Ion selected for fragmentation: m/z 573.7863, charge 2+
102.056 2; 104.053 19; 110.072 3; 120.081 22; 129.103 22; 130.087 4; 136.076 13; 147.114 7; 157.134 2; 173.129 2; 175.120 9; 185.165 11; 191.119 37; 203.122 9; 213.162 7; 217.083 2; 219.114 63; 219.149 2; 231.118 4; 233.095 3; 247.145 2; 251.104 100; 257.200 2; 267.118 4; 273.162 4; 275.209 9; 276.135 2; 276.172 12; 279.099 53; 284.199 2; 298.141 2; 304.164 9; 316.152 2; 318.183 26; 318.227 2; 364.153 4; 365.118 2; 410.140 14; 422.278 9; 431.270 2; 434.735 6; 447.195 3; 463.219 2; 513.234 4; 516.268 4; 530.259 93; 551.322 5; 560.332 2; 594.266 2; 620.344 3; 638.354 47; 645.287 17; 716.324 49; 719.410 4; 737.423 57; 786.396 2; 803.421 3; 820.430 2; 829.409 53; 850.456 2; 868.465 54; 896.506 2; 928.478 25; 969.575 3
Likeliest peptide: DYMVSEFKK (probable)
Modified residues: none; Elemental formula: C52H79N11O16S; Monoisotopic mass: 1145.5427 Da; Share of listed intensity explained: 52%; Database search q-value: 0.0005; Source protein: Chaperone protein DnaK (dnaK, A0A8S0WDN3); Protein's organism: Acididesulfobacillus acetoxydans; Peptide ends: one end was not made by the enzyme
Annotated peaks:
102.056  imm E
104.053  imm M
120.081  imm F
129.103  y1-H2O
130.087  y1-NH3
136.076  imm Y
147.114  y1
203.122  internal MV-CO
217.083  internal SE
231.118  internal MV
251.104  a2
257.200  y2-H2O
275.209  y2
276.172  internal FK
279.099  b2
298.141  internal VSE-H2O
316.152  internal VSE
364.153  internal SEF
410.140  b3
422.278  y3
434.735  y7++
447.195  internal MVSE
463.219  internal VSEF
516.268  y8++
551.322  y4
620.344  y5-H2O
638.354  y5
719.410  y6-H2O
737.423  y6
850.456  y7-H2O
868.465  y7

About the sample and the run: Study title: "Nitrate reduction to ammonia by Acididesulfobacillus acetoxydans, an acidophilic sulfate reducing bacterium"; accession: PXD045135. Taxonomy: Acididesulfobacillus acetoxydans. The sample: strain: DSM 29876; material: cells; medium: anoxic basal medium with glycerol and yeast extract; time: mid-exponential phase; treatment: nitrate as electron acceptor (20 mM nitrate). Digest: trypsin. Instrument used: Orbitrap Exploris 480. Fragmentation used: HCD.